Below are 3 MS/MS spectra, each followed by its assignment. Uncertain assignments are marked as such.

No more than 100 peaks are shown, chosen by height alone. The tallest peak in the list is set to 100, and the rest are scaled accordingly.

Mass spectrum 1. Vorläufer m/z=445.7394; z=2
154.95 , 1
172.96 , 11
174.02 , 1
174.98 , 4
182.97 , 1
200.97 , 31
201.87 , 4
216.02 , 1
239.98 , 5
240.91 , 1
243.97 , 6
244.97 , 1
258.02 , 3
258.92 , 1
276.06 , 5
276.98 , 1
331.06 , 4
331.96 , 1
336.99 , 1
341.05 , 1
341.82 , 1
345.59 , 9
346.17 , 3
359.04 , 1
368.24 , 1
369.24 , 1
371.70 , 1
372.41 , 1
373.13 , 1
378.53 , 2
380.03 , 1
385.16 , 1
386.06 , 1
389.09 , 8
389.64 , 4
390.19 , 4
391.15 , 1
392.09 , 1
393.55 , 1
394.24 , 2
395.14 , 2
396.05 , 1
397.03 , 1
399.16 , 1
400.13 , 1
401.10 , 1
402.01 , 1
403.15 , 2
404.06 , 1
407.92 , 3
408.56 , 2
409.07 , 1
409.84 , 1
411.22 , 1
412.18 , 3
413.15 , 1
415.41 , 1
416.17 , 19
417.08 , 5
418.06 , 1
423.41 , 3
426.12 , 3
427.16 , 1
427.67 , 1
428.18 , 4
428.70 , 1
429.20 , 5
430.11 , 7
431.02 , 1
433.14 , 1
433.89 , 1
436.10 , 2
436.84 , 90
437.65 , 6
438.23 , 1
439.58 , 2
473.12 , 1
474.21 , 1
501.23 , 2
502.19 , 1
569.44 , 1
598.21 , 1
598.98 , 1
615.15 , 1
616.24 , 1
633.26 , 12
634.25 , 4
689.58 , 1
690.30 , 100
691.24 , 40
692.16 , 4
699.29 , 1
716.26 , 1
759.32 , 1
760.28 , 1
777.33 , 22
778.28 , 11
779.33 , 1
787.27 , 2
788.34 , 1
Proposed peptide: LSWLDTR
Estimated probability: 15%
Next best: EESRITR [15%]; something unlisted [70%]
More than one peptide fits the precursor and some of the fragments.
Labelled peaks (first sequence): 172.96: a2; 174.98: y1; 200.97: b2; 258.02: y2-H2O; 276.06: y2; 345.59: y5^2+; 389.09: y6^2+; 436.84: p-H2O^2+; 690.30: y5; 691.24: y5 M+1; 777.33: y6; 778.28: y6 M+1

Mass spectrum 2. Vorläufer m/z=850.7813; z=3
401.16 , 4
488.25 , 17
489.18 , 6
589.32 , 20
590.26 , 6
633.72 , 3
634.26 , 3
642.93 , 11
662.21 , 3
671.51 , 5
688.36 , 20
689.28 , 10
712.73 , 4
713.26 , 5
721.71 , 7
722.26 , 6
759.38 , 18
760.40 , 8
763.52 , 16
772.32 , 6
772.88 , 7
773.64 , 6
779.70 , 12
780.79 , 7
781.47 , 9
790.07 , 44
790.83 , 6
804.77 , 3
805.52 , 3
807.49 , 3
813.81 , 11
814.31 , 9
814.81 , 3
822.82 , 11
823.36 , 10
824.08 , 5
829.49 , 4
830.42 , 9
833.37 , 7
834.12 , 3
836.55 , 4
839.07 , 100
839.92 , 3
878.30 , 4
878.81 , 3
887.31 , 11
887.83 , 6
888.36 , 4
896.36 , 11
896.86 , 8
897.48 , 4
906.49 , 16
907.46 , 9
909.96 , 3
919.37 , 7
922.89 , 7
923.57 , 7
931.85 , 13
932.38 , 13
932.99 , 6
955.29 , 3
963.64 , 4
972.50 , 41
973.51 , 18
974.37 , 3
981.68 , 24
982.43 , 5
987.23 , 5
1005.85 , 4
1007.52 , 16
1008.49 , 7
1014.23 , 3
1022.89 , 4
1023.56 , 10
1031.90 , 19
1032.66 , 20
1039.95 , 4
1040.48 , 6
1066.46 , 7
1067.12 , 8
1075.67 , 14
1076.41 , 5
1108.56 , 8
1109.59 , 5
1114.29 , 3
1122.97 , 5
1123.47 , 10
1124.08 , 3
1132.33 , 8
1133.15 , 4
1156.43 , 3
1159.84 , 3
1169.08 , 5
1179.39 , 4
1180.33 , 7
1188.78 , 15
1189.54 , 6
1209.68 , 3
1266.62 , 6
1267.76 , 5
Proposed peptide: LTWASRQEPSQGTTTFAVTSILR
Estimated probability: 99%
Chemical formula: C112H180N32O36
Intensity explained: 51%
Backbone bonds with an ion: 15 of 22
Labelled peaks: 488.25: y4; 489.18: y4 M+1; 589.32: y5; 590.26: y5 M+1; 642.93: b11^2+; 688.36: y6; 689.28: y6 M+1; 759.38: y7; 760.40: y7 M+1; 763.52: b14-H2O^2+; 772.32: b14^2+; 779.70: y21^3+; 790.07: y15^2+; 813.81: b15-H2O^2+; 822.82: b15^2+; 896.36: b16^2+; 906.49: y8; 907.46: y8 M+1; 932.38: b17^2+; 972.50: b8; 973.51: b8 M+1; 981.68: b18^2+; 1007.52: y9; 1008.49: y9 M+1; 1031.90: b19^2+; 1039.95: y19^2+; 1075.67: y20^2+ or b20^2+; 1108.56: y10; 1109.59: y10 M+1; 1123.47: b21-NH3^2+ or b21-H2O^2+; 1132.33: b21^2+; 1156.43: b10; 1188.78: b22^2+; 1209.68: y11; 1266.62: y12; 1267.76: y12 M+1

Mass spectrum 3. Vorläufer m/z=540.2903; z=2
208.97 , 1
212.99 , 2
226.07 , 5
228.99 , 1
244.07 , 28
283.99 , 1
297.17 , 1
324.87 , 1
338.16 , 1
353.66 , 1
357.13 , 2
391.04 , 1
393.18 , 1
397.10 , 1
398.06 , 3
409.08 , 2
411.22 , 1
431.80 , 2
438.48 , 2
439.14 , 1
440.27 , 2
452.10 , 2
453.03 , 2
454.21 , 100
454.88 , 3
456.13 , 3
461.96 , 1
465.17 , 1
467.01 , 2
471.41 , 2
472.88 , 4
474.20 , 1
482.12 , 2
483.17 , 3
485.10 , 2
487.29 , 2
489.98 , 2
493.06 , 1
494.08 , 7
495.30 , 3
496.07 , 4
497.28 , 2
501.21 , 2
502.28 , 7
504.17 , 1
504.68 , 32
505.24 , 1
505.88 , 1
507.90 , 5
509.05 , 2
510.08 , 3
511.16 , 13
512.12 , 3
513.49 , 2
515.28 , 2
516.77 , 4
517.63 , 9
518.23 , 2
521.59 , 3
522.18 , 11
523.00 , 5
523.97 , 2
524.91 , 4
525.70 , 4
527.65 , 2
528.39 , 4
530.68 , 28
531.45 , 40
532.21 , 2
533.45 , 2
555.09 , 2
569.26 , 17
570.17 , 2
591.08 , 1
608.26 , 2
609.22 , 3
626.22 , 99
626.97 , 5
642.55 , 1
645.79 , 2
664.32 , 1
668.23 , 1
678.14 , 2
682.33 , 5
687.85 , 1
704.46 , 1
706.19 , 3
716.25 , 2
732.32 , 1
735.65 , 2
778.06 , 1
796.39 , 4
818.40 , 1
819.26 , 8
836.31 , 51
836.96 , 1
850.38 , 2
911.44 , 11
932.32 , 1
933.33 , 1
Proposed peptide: APDNLDPIPK
Estimated probability: 99%
Chemical formula: C48H78N12O16
Intensity explained: 68%
Backbone bonds with an ion: 7 of 9
Labelled peaks: 226.07: y2-H2O; 244.07: y2; 398.06: b4; 454.21: y4; 483.17: a5; 494.08: b5-NH3; 504.68: y9^2+; 511.16: b5; 512.12: b5 M+1; 531.45: p-H2O^2+; 569.26: y5; 570.17: y5 M+1; 608.26: b6-H2O; 609.22: b6-NH3; 626.22: b6; 682.33: y6; 706.19: b7-NH3; 796.39: y7; 819.26: b8-NH3; 836.31: b8; 911.44: y8

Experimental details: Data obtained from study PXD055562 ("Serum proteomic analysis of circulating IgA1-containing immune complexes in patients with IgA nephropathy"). The sample was obtained from Homo sapiens. The protease here was trypsin. Measured on LTQ Orbitrap Velos. MS2 resolution: low (0.5 m/z tolerance).